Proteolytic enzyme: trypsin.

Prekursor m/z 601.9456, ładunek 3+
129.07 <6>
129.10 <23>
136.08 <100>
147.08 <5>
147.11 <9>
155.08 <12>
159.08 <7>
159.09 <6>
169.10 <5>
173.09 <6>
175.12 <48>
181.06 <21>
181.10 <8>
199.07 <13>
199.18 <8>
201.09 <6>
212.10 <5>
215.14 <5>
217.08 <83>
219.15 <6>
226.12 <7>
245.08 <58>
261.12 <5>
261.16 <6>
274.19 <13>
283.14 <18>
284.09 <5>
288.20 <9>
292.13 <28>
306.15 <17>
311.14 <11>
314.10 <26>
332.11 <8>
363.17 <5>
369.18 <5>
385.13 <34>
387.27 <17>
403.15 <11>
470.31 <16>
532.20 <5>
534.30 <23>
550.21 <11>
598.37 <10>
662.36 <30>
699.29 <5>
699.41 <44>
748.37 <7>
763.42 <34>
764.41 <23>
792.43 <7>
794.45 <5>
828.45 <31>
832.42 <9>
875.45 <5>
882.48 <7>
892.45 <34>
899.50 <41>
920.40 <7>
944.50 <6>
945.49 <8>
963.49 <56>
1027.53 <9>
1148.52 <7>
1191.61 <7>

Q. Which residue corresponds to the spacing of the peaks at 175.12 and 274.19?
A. The distance between the peaks is 99.07, which fits the residue mass of valine (V), 99.07.

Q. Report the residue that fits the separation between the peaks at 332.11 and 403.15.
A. The distance between the peaks is 71.04, which fits the residue mass of alanine (A), 71.04.

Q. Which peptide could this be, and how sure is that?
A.
1. DESAFYQAETQM[+15.9949]LVR	99%

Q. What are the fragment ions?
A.
* 136.08 = Imm-Y
* 217.08 = a2
* 245.08 = b2
* 963.49 = y8
* 175.12 = y1
* 699.41 = y6-CH4SO
* 899.50 = y8-CH4SO
* 763.42 = y6
* 385.13 = b4-H2O
* 892.45 = y7
* 828.45 = y7-CH4SO
* 662.36 = y5
* 292.13 = int. YQ
* 314.10 = b3-H2O
* 534.30 = y4
* 283.14 = int. FY-CO
* 387.27 = y3
* 306.15 = int. SAF
* 470.31 = y4-CH4SO
* 274.19 = y2
* 311.14 = int. FY
* 403.15 = b4
* 550.21 = b5
* 598.37 = y5-CH4SO
* 945.49 = y8-H2O
* 332.11 = b3
* 159.08 = int. SA
* 201.09 = int. AE
* 173.09 = int. AE-CO
* 363.17 = int. YQA
* 532.20 = b5-H2O

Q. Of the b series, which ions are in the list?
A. b2, b3, b4 and b5.